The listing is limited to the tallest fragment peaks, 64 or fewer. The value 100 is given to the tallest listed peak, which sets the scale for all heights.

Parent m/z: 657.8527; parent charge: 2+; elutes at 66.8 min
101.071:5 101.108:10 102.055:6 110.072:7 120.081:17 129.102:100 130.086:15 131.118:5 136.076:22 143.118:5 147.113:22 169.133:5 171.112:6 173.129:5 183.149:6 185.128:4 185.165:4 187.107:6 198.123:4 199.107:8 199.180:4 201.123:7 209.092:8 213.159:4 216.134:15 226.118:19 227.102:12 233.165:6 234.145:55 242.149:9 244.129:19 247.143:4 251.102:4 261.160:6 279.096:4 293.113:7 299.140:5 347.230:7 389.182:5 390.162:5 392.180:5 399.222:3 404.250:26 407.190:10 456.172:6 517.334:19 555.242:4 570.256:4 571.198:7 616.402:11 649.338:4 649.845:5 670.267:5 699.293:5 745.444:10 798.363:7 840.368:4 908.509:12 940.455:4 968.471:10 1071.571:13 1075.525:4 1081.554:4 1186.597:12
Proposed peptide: KN(deam)YYEVLGVTK
ID confidence: 0.99
Modifications: deamidation on N2
Formula: C61H95N13O19
Explained intensity: 71%
Source protein: DnaJ homolog subfamily B member 14 (DNAJB14, Q8TBM8)
Position in protein: 107-117
Taxon: Homo sapiens
Precursor neutral mass: 1313.691 Da
Peak labels:
m/z 129.102: y1-18
m/z 404.250: y4
m/z 136.076: imm Y
m/z 147.113: y1
m/z 244.129: b2
m/z 226.118: b2-18
m/z 517.334: y5
m/z 216.134: a2
m/z 130.086: y1-17
m/z 1071.571: y9
m/z 1186.597: y10
m/z 908.509: y8
m/z 227.102: b2-17
m/z 616.402: y6
m/z 101.108: a1
m/z 407.190: b3
m/z 745.444: y7
m/z 968.471: b8
m/z 293.113: internal YE
m/z 201.123: internal VT
m/z 347.230: y3
m/z 798.363: b6
m/z 102.055: imm E
m/z 171.112: internal LG
m/z 456.172: internal YYE
m/z 392.180: internal YEV
m/z 699.293: b5
m/z 143.118: internal LG-28
m/z 390.162: b3-17
m/z 649.845: p-17^2 13C
m/z 173.129: internal VT-28
m/z 389.182: b3-18
m/z 555.242: internal YYEV
m/z 213.159: internal VL
m/z 649.338: p-17^2
m/z 251.102: internal N(deam)Y-28
m/z 570.256: b4
m/z 279.096: internal N(deam)Y
m/z 185.165: internal VL-28
m/z 399.222: internal EVLG

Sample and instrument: The material is from Homo sapiens. Experimental condition: material: cultured cells; fraction: HILIC fraction 9. Ions fragmented via HCD.